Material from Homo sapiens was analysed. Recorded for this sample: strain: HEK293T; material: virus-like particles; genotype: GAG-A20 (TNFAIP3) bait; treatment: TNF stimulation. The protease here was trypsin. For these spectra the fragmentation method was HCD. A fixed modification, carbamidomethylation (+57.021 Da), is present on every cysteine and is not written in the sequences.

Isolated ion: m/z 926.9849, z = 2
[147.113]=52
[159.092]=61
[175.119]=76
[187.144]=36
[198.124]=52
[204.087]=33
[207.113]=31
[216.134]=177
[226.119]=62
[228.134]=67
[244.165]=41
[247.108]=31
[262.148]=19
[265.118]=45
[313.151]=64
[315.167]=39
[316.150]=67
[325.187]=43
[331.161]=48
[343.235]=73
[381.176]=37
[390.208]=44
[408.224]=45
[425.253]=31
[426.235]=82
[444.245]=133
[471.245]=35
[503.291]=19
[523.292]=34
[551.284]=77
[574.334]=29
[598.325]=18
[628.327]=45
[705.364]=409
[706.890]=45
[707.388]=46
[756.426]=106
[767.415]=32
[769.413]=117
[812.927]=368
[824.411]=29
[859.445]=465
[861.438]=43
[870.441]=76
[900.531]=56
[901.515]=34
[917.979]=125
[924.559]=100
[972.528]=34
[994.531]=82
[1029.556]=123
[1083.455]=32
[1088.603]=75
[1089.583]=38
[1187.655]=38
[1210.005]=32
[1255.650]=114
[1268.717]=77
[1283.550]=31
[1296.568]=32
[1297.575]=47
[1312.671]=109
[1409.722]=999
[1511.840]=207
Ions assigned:
175.12	y1 +R
262.15	y2 +S
390.21	y4 +GA
503.29	y5 +L
574.33	y6 +A
705.36	y7 +M
859.45	y9 +PG
972.53	y10 +L
1029.56	y11 +G
1255.65	y13 +PE
628.33	y13(2+)
1312.67	y14 +G
1409.72	y15 +P
769.41	y16(2+) +K
812.93	y17(2+) +S
870.44	y18(2+) +N[Deamidated]
316.15	b3 +LN[Deamidated]S
444.25	b4 +K
598.33	b6 +PG
824.41	b8 +PE
994.53	b10 +GL
861.44	y18-18(2+)
426.24	b4-18
523.29	b5-18
917.98	parent-18(2+)
198.12	internal SK-18
216.13	internal SK
313.15	internal N[Deamidated]SK-18
325.19	internal GLPG
331.16	internal N[Deamidated]SK
381.18	internal PGPE
551.28	internal PGPEGL
Call: LN[Deamidated]SKPGPEGLPGMALGASR - 99%
Modifications: deamidation on N2
Elemental formula: C79H133N23O26S
Matched intensity: 71%
Bond coverage: 15 of 18
Measured neutral mass: 1851.955 Da
Order taken from the database: P7-E8, P11-G12, G16-A17